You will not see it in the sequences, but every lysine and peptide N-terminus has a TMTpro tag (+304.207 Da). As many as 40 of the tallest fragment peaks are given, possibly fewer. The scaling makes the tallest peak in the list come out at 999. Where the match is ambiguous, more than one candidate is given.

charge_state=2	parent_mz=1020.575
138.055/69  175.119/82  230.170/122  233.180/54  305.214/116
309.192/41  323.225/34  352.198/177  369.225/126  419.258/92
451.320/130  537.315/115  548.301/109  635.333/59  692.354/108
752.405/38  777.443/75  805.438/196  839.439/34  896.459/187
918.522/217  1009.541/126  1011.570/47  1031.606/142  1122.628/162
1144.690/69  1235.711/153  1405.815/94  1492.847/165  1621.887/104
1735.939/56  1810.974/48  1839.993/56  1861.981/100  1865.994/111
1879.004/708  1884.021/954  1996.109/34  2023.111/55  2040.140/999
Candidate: NESGIILLGSGGTPAPPR (near certain)
Modifications: only the fixed ones
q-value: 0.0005
Protein's organism: Homo sapiens
Residues whose order the peaks leave open: G11-T13, P14-A15
Assignments: y1 175.12, tag ion 305.21, y3-NH3 352.20, y3 369.23, b1 419.26, y5 537.32, b2 548.30, b3 635.33, b4 692.35, y8 752.41, a5 777.44, b5 805.44, y9 839.44, y10 896.46, b6 918.52, y11 1009.54, p-H2O^2+ 1011.57, b7 1031.61, y12 1122.63, b8 1144.69, y13 1235.71, y15 1405.82, y16 1492.85, y17 1621.89, p 2040.14

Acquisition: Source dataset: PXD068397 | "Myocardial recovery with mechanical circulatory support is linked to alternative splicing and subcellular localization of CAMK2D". The sample originates from Homo sapiens. Protease for the digest: trypsin. Instrument: Q Exactive HF-X. Where isotope peaks gave a fragment's charge, it was converted to its singly charged m/z.